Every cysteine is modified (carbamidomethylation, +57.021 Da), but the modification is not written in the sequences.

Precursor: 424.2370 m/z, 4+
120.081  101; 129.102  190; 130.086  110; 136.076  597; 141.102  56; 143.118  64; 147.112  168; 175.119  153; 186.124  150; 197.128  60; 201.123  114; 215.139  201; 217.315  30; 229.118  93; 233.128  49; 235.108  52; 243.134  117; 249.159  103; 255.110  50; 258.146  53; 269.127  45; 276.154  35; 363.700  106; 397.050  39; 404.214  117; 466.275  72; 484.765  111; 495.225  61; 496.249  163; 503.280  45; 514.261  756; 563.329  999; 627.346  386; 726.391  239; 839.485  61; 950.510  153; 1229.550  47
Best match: ERLDLVELYPYKR, high, 99%
Modified residues: none
Formula: C78H124N20O22
Share of listed intensity explained: 72%
Cleavages seen: 7 of 12
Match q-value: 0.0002
Species: Flavobacterium johnsoniae
Neutral mass: 1692.919 Da
Order not fixed by the main ion series: E1-D4, V6-E7, Y11-K12
What each peak is:
136.076: imm Y
175.119: y1
201.123: int LD-CO
215.139: int EL-CO
229.118: int LD
243.134: int EL
269.127: b2-NH3
363.700: y5^2
466.275: y3
496.249: b4-H2O
514.261: b4
563.329: y4
627.346: b5
726.391: y5
839.485: y6
950.510: y7-H2O

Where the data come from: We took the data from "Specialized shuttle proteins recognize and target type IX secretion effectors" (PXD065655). The sample analysed here came from Flavobacterium johnsoniae. Sample details: strain: CJ1827 (streptomycin-resistant derivative of ATCC 17061); material: cell lysate; medium: Casitone Yeast Extract (CYE); extract: anti-GFP co-immunoprecipitation after DSSO cross-linking. Proteins were cut into peptides with trypsin. Spectra were acquired on Q Exactive Plus. Fragment peaks have been charge-reduced to 1+ wherever their charge could be determined.